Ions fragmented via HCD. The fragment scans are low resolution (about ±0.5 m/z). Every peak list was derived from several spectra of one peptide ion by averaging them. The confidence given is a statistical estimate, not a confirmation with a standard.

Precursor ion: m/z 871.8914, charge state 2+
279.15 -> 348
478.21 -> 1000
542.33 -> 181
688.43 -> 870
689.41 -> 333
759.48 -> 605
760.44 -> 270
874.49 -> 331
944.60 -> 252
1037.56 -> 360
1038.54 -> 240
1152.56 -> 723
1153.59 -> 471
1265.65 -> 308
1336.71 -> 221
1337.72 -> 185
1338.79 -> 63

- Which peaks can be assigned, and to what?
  {"688.43": "y_6", "759.48": "y_7", "874.49": "y_8", "1037.56": "y_9", "1152.56": "y_10", "1265.65": "y_11", "1336.71": "y_12", "279.15": "b_2", "478.21": "y_4 or b_4", "689.41": "y_6+i", "760.44": "y_7+i", "1038.54": "y_9+i", "1153.59": "y_10+i", "1337.72": "y_12+i"}

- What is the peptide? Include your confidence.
  1. DYQAIDYDAPIESDK | 0.99

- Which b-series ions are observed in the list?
  b2.